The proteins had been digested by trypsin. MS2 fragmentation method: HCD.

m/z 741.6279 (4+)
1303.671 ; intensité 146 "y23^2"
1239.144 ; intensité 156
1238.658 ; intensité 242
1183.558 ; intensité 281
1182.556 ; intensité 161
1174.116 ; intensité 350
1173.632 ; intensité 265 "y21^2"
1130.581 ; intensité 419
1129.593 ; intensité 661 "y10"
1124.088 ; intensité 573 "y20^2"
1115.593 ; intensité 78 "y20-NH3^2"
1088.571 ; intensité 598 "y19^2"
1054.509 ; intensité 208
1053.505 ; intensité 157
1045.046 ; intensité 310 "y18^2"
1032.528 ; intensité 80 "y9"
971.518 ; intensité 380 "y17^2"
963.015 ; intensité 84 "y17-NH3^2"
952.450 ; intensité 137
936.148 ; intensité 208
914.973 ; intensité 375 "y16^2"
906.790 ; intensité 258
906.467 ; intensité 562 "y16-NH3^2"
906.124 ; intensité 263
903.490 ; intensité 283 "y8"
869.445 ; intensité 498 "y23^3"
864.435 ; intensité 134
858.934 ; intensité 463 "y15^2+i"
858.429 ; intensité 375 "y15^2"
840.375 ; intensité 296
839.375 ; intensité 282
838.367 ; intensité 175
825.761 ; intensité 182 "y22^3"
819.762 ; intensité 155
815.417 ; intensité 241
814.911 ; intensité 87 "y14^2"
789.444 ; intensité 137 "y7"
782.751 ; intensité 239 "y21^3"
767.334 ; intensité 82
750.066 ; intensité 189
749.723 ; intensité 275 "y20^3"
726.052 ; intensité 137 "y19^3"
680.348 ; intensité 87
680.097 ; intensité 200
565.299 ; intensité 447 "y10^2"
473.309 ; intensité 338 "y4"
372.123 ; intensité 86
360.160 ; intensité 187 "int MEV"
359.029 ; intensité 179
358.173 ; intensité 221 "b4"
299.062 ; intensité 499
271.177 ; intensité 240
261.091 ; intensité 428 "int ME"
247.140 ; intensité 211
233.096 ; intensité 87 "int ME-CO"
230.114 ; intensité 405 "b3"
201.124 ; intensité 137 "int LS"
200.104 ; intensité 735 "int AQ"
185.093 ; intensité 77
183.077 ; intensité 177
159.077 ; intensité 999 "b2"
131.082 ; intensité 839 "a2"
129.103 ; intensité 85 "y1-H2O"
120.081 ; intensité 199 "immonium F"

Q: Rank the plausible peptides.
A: {"SAAQMEVASFLLSKENQPENSQTPTKK": 0.99}

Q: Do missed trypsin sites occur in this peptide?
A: 2 altogether: after K14 and K26.

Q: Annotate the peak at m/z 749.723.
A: m/z 749.723: y20^3, the last 20 residues (ASFLLSKENQPENSQTPTKK), charge 3+.

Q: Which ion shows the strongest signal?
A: At m/z 159.077 the ion is b2, which denotes the first 2 residues (SA), charge 1+.